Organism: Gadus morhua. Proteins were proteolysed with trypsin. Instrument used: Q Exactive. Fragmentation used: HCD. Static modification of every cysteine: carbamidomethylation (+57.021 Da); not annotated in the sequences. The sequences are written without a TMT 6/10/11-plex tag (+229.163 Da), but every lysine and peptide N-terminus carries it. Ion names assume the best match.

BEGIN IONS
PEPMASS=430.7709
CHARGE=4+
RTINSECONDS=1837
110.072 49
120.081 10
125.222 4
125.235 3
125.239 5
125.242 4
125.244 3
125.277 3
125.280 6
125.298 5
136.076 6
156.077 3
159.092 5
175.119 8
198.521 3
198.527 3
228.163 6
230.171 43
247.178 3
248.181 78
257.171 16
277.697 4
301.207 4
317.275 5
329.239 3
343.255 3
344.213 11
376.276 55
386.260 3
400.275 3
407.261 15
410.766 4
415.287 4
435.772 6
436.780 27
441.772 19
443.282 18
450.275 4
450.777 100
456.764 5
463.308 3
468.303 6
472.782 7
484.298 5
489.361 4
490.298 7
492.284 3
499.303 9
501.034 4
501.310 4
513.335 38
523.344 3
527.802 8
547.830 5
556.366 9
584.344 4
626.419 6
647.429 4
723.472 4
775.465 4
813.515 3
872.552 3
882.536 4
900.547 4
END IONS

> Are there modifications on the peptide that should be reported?
Modifications to report: none.

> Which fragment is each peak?
376.276: y1 +K, 513.335: y2 +H, 257.171: y2^2, 626.419: y3 +I, 723.472: y4 +P, 410.766: y5^2 +P, 813.515: b6, 407.261: b6^2, 900.547: b7 +S, 450.777: b7^2, 499.303: b8^2 +P, 547.830: b9^2 +P, 882.536: b7-H2O, 441.772: b7-H2O^2, 490.298: b8-H2O^2, 872.552: a7, 110.072: H immonium, 230.171: cleaved tag

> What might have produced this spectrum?
#1 RLVASGSPPIHK (99%)